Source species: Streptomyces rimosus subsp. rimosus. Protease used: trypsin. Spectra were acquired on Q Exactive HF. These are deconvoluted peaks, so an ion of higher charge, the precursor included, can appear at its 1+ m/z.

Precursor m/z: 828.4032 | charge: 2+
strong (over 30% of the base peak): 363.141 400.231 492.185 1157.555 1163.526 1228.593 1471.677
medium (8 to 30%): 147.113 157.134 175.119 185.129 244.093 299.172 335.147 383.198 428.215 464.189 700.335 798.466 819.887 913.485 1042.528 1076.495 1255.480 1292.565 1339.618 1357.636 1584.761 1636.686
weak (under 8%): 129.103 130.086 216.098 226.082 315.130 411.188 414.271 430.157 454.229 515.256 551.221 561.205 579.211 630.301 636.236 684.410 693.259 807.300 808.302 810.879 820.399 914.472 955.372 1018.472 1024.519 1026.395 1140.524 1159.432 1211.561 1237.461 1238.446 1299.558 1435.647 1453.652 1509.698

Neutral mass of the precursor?
Result 1654.792 Da; calc: (m/z − 1.00728) × 2.

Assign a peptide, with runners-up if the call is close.
ALNEADEDNNRGPLK (confident)

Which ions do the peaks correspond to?
1471.677 is y13, 1228.593 is y11, 1157.555 is y10, 1042.528 is y9, 1357.636 is y12, 157.134 is a2, 244.093 is internal-NE, 798.466 is y7, 185.129 is b2, 299.172 is b3, 819.887 is p-NH3(2+), 913.485 is y8, 1584.761 is y14, 1339.618 is y12-H2O, 147.113 is y1, 428.215 is b4, 315.130 is internal-NEA, 1024.519 is y9-H2O, 1140.524 is y10-NH3, 414.271 is y4, 1211.561 is y11-NH3, 955.372 is b9-NH3, 216.098 is internal-NE-CO, 226.082 is internal-NE-H2O, 129.103 is y1-H2O, 130.086 is y1-NH3, 1509.698 is b14, 684.410 is y6, 1299.558 is b12, 411.188 is b4-NH3, 430.157 is internal-NEAD

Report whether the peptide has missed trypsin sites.
Uncut after R11; total 1.